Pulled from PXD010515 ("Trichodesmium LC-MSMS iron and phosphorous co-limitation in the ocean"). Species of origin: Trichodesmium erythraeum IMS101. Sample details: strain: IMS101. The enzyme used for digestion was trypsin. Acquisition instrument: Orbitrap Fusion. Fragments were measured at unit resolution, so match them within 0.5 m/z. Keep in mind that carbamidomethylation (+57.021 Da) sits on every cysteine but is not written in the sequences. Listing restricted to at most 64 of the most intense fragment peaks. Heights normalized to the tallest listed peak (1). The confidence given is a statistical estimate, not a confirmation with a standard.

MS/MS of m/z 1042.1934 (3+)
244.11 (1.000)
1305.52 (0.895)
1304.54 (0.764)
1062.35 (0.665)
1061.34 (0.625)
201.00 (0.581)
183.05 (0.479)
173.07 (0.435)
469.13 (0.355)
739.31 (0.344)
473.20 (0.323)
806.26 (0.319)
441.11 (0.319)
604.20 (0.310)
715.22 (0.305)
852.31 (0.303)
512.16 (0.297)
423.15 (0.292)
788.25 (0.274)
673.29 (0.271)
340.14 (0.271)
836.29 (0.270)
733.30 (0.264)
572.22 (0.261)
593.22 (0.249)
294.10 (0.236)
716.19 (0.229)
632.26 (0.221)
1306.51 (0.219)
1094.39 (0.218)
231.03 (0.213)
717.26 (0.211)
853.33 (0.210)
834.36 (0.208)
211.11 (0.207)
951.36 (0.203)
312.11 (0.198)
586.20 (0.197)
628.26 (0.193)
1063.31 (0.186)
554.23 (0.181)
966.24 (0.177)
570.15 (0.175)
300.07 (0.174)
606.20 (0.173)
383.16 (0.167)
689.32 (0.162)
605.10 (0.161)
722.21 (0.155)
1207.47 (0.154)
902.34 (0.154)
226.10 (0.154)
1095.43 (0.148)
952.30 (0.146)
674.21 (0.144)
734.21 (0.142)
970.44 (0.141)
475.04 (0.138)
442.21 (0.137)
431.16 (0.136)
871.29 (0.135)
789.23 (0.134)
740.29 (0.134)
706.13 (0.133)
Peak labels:
- 244.11: y2 +PK
- 473.20: y5 +GGD
- 572.22: y6 +V
- 673.29: y7 +T
- 836.29: y8 +Y
- 1094.39: y10 +EE
- 1207.47: y11 +L
- 604.20: y11 2+
- 1304.54: y12 +P
- 201.00: b2 +TV
- 300.07: b3 +V
- 806.26: b7
- 226.10: y2-H2O
- 554.23: y6-H2O
- 183.05: b2-H2O
- 383.16: b4-H2O
- 512.16: b5-H2O
- 788.25: b7-H2O
- 951.36: b8-H2O
- 173.07: a2
- 674.21: y7 isotope
- 789.23: b7-H2O isotope
- 952.30: b8-H2O isotope
- 1095.43: y10 isotope
Shortlist:
- TVVTEFEYPLTELGQLPLEEYTVGGDPK: probable
Matched intensity: 43% | Bonds covered: 11 of 27 | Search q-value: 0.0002 | From protein: Transketolase, central region (Tery_4645, Q10VV8) | Precursor neutral mass: 3123.558 Da | Order not shown by the fragments: T1-V2, T4-E7, Y8-L16, G24-D26, P27-K28